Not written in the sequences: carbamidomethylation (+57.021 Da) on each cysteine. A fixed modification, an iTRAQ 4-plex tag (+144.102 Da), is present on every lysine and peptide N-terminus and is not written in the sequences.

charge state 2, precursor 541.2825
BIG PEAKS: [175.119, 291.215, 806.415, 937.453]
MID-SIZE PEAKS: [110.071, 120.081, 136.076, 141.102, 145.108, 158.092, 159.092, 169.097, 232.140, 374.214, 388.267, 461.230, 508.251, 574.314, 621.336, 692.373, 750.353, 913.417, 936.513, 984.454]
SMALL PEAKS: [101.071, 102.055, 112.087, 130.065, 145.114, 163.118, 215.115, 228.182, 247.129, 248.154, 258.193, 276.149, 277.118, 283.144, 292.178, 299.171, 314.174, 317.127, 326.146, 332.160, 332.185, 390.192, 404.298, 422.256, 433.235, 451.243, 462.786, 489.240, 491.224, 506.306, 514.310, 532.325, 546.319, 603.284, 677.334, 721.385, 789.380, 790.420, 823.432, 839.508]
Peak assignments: 175.12 [y1 +R] | 232.14 [y2 +G] | 508.25 [y4 +FE] | 621.34 [y5 +L] | 692.37 [y6 +A] | 806.42 [y7 +N] | 276.15 [b1 +M] | 390.19 [b2 +N] | 461.23 [b3 +A] | 574.31 [b4 +L] | 721.39 [b5 +F] | 158.09 [y1-NH3] | 215.12 [y2-NH3] | 491.22 [y4-NH3] | 248.15 [a1] | 433.24 [a3] | 546.32 [a4] | 299.17 [internal NAL] | 102.06 [E immonium] | 112.09 [R-NH3 immonium] | 120.08 [F immonium] | 145.11 [cleaved tag]
Sequence: MNALFEGR (prob. 0.99)
Modifications: only the fixed ones | Calculated mass: 1080.5508 Da | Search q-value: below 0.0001 | From protein: Pinin (Pnn, O35691) | Location: 262-269 | Taxon: Mus musculus | Stretches of unproven order: none

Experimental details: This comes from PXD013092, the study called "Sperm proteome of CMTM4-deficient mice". Sample: Mus musculus. Conditions of this sample: material: sperm; itraq mix: Cmtm4 knockout and wild type. The enzyme used for digestion was trypsin. Analysis was carried out on Q Exactive.